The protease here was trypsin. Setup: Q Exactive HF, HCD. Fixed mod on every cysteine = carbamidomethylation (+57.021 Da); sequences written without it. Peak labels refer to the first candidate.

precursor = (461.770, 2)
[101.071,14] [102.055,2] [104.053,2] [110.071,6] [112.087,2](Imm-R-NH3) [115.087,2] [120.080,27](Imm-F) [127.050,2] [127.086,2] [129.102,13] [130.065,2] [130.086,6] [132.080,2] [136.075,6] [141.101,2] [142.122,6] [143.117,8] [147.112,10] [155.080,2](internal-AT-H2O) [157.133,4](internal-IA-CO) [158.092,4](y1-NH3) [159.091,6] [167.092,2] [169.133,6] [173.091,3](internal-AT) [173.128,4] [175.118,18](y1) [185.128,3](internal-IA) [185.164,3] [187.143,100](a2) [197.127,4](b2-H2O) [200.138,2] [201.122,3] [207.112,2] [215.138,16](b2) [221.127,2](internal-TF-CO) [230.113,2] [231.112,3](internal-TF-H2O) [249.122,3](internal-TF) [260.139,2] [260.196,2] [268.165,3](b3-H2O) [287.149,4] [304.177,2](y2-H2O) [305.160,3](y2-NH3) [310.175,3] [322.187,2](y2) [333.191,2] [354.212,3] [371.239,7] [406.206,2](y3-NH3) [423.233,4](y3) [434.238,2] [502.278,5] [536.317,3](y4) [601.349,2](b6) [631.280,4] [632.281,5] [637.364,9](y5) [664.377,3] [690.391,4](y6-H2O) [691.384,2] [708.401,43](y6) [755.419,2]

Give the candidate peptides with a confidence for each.
TIATLTFR
P(correct): 0.99

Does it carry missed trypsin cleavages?
No site was missed.

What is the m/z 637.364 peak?
Ion: y5. m/z: 637.364. Corresponds to the last 5 residues (TLTFR), charge 1+.

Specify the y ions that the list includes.
y1, y2, y3, y4, y5 and y6.

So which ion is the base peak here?
The signal at m/z 187.143 is annotated a2: the first 2 residues (TI), charge 1+, minus CO.